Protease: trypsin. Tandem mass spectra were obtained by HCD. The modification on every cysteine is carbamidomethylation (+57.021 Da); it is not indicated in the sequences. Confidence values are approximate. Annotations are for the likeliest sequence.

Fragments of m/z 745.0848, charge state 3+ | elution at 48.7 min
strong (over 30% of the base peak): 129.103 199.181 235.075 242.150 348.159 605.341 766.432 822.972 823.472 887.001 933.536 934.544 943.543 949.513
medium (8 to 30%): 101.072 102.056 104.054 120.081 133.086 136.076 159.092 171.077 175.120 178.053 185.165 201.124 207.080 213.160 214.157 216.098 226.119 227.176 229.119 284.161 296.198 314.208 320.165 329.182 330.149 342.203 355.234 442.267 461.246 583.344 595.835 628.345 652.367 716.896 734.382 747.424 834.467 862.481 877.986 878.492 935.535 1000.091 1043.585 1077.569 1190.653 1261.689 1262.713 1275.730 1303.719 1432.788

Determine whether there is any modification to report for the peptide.
Yes. To report: oxidation on M1.

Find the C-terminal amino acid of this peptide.
Arginine, symbol R.

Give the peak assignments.
175.120 = y1; 605.341 = y5; 734.382 = y6; 862.481 = y7; 949.513 = y8; 1077.569 = y9; 1190.653 = y10; 595.835 = y10++; 652.367 = y11++; 1432.788 = y12; 716.896 = y12++; 766.432 = y13++; 822.972 = y14++; 887.001 = y15++; 943.543 = y16++; 1000.091 = y17++; 235.075 = b2; 348.159 = b3; 461.246 = b4; 1043.585 = b9; 877.986 = y15-H2O++; 878.492 = y15-NH3++; 934.544 = y16-H2O++; 171.077 = b2-CH4SO; 284.161 = b3-CH4SO; 330.149 = b3-H2O; 207.080 = a2; 320.165 = a3; 185.165 = internal LV-CO; 199.181 = internal LL-CO; 201.124 = internal SL; 213.160 = internal LV; 214.157 = internal LQ-CO; 216.098 = internal QS; 227.176 = internal LL; 229.119 = internal VE; 242.150 = internal LQ; 296.198 = internal SLL-H2O; 314.208 = internal SLL; 329.182 = internal LQS; 342.203 = internal LVE; 355.234 = internal LLQ; 442.267 = internal SLLQ; 101.072 = immonium Q; 102.056 = immonium E; 104.054 = immonium M; 136.076 = immonium Y; 823.472 = y14++ 13C

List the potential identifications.
* M(ox)SLLQLVEILQSKEPAYVR [0.99]

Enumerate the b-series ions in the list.
b2, b3, b4 and b9.